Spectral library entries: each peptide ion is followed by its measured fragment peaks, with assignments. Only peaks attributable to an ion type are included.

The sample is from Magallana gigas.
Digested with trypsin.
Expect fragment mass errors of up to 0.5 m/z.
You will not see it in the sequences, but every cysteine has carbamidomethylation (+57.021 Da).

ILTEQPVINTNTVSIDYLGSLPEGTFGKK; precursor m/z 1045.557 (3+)
567.34|3 "b5-H2O"
585.48|4 "b5"
586.37|1 "b5 13C"
851.13|7 "y24³⁺"
863.58|3 "y8"
864.51|1 "y8 13C"
970.53|5 "y27³⁺"
1008.59|2 "b9"
1177.98|7 "y22²⁺"
1227.42|3 "y23²⁺"
1276.01|100 "y24²⁺"
1340.03|9 "y25²⁺"
1404.56|3 "y26²⁺"
1455.08|4 "y27²⁺"
Confidence: 0.99

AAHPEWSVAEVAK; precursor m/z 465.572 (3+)
159.06|5 "immonium W"
308.79|17 "y6²⁺"
346.65|11 "b6²⁺"
352.27|17 "y7²⁺"
390.43|33 "b7²⁺"
430.88|65 "b8-H2O²⁺"
439.69|31 "b8²⁺"
446.32|19 "y4"
447.34|5 "y4 13C"
517.26|100 "y5"
518.29|25 "y5 13C"
531.00|12 "b10-H2O²⁺"
558.35|4 "y10²⁺"
589.48|6 "b11²⁺"
616.38|60 "y6"
617.36|9 "y6 13C"
624.49|54 "b12²⁺"
692.33|12 "b6"
703.38|12 "y7"
704.47|4 "y7 13C"
779.37|15 "b7"
780.34|6 "b7 13C"
878.48|6 "b8"
Confidence: 0.99

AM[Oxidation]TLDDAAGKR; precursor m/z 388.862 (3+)
219.13|9 "b2"
251.79|14 "y5²⁺"
309.34|5 "y6²⁺"
320.24|2 "b3"
365.39|6 "y10³⁺"
366.86|6 "y7²⁺"
367.74|22 "b7²⁺"
382.96|39 "p-H2O³⁺"
423.41|11 "y8²⁺"
464.92|14 "y9-H2O²⁺"
473.91|100 "y9²⁺"
538.38|9 "y10-H2O²⁺"
547.34|7 "y10²⁺"
645.23|3 "b6-H2O"
Confidence: 0.99

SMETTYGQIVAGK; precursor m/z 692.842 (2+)
275.19|16 "y3"
374.30|12 "y4"
487.33|14 "y5"
532.13|17 "b5-H2O"
550.30|13 "b5"
583.81|24 "y11²⁺"
615.35|12 "y6"
649.23|10 "y12²⁺"
672.32|70 "y7"
673.43|13 "y7 13C"
683.66|100 "p-H2O²⁺"
835.48|56 "y8"
836.46|13 "y8 13C"
936.46|22 "y9"
937.53|13 "y9 13C"
1011.33|15 "b9"
1037.50|23 "y10"
1038.50|9 "y10 13C"
1092.46|11 "b10-H2O"
1110.43|23 "b10"
1111.45|11 "b10 13C"
1166.50|18 "y11"
1181.49|18 "b11"
1182.48|9 "b11 13C"
Confidence: 0.99

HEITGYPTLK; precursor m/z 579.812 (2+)
239.13|5 "a2"
249.16|18 "b2-H2O"
267.14|29 "b2"
362.23|19 "b3-H2O"
380.22|10 "b3"
440.24|5 "y4-H2O"
458.32|13 "y4"
463.28|6 "b4-H2O"
538.32|5 "b5"
570.54|100 "p-H2O²⁺"
678.37|15 "y6"
679.42|6 "y6 13C"
701.31|15 "b6"
702.27|8 "b6 13C"
779.39|38 "y7"
892.47|62 "y8"
893.47|29 "y8 13C"
899.40|6 "b8"
1012.46|7 "b9"
1021.44|21 "y9"
1022.48|13 "y9 13C"
Confidence: 0.99